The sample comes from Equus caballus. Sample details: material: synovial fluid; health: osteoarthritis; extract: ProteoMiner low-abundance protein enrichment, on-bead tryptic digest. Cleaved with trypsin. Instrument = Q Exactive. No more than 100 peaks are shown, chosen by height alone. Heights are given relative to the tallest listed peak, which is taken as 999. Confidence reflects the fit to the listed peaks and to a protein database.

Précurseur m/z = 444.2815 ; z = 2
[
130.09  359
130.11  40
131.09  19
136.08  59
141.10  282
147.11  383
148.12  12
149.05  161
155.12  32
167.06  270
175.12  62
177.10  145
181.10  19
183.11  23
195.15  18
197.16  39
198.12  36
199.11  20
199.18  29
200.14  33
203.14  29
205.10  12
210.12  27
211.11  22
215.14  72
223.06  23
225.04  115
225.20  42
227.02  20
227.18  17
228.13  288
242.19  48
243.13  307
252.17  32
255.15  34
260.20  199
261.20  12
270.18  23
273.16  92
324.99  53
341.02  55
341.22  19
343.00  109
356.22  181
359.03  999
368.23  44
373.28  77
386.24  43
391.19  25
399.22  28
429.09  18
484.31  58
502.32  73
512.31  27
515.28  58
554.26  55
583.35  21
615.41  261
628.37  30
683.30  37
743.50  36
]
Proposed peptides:
- [Carbamidomethyl]-SKIEILK | probable
Chemical formula: C40H74N10O12
Theoretical neutral mass: 886.5488 Da
Observed mass: 886.548 Da
Order not shown by the fragments: none
Fragment ions: y1-NH3 = 130.09 | y1-NH3 M+1 = 131.09 | y1 = 147.11 | y1 M+1 = 148.12 | y2-H2O = 242.19 | b2-H2O = 255.15 | y2 = 260.20 | y2 M+1 = 261.20 | b2 = 273.16 | int IEI = 356.22 | b3-H2O = 368.23 | y3 = 373.28 | b3 = 386.24 | y4-H2O = 484.31 | y4 = 502.32 | b4 = 515.28 | y5 = 615.41 | b5 = 628.37 | y6 = 743.50